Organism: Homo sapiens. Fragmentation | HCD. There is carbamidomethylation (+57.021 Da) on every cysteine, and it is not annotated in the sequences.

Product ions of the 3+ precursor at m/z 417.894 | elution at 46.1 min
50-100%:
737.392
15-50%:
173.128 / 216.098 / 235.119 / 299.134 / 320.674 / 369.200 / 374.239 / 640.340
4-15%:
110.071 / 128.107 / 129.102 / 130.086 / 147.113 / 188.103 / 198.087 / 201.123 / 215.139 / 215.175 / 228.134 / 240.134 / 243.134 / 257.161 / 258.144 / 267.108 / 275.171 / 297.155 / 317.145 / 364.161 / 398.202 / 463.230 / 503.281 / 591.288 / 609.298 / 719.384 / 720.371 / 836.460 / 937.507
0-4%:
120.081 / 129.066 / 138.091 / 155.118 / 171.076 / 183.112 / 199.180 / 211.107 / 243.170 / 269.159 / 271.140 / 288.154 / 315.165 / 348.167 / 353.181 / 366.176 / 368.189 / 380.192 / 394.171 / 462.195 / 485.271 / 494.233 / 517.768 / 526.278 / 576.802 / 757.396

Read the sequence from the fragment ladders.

The precursor appears at m/z 417.894 with charge 3+; its neutral mass is 1250.660 Da.

From a start of water plus a proton (19.018), the y ions read from the C-terminal end:
y1 147.113: +128.095 = K
y2 275.171: +128.058 = Q
y3 374.239: +99.068 = V
y4 503.281: +129.042 = E
y5 640.340: +137.059 = H
y6 737.392: +97.052 = P
y7 836.460: +99.068 = V
y8 937.507: +101.047 = T
How far from the last y ion to MH+? 314.16 = a gap that could be K + W

The b-ion series, read from the N-terminus, with a start of 1.007 (one proton):
b2 201.123: +200.116 = a gap that could be L/I + S, or T + V
b3 315.165: +114.042 = N

Partial sequence: [200.116]NTVPHEVQK.

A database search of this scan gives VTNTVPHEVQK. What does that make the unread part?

VT weighs 200.116, for the gap of 200.116.
Peptide mass: 1250.662 Da (calculated).

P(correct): 0.99
Marked peaks: 147.113 = y1 | 275.171 = y2 | 138.091 = y2(2+) | 374.239 = y3 | 503.281 = y4 | 640.340 = y5 | 320.674 = y5(2+) | 737.392 = y6 | 369.200 = y6(2+) | 836.460 = y7 | 937.507 = y8 | 526.278 = y9(2+) | 576.802 = y10(2+) | 201.123 = b2 | 315.165 = b3 | 129.102 = y1-H2O | 130.086 = y1-NH3 | 257.161 = y2-H2O | 258.144 = y2-NH3 | 485.271 = y4-H2O | 719.384 = y6-H2O | 720.371 = y6-NH3 | 517.768 = y9-NH3(2+) | 183.112 = b2-H2O | 297.155 = b3-H2O | 398.202 = b4-H2O | 173.128 = a2 | 188.103 = internal TN-CO | 198.087 = internal TN-H2O | 216.098 = internal TN | 228.134 = internal VQ | 235.119 = internal PH | 267.108 = internal HE | 299.134 = internal TNT-H2O | 317.145 = internal TNT | 348.167 = internal HEV-H2O | 364.161 = internal PHE | 366.176 = internal HEV | 463.230 = internal VPHE | 494.233 = internal HEVQ | 591.288 = internal PHEVQ | 110.071 = imm. H